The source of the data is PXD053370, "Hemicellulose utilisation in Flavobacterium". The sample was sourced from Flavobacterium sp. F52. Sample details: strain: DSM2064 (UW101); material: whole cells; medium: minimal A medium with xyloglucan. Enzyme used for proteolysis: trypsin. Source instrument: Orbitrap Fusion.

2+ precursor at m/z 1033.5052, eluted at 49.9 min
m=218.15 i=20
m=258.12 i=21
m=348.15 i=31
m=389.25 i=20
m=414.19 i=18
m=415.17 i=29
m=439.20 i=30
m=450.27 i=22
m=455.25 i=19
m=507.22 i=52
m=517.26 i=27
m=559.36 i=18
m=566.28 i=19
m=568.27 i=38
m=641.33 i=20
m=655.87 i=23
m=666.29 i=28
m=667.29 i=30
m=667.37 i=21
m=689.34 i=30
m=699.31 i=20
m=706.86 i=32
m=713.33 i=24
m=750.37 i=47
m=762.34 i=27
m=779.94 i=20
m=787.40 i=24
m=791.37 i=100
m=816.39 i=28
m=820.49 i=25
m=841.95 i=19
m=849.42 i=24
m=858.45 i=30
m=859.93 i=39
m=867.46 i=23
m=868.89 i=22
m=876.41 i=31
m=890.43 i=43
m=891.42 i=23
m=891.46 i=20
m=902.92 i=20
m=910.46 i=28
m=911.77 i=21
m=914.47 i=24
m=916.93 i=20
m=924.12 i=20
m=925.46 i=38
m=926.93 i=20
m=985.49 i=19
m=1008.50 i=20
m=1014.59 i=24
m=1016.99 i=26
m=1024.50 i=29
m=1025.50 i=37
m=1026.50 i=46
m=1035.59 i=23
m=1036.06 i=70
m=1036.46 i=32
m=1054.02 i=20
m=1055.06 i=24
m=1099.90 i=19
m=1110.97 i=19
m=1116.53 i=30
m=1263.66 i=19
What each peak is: y2 (218.15) | b7 (750.37) | y15^2 (816.39) | b8 (849.42) | y9 (985.49) | precursor-18^2 (1024.50) | y10 (1116.53)
Call: FTSVSIDVTMHSSDEVIAK, highly likely, 90%
Modifications: none | Chemical formula: C89H144N22O32S | Mass error: -3.8 ppm | Bond coverage: 6 of 18 | Measured neutral mass: 2064.996 Da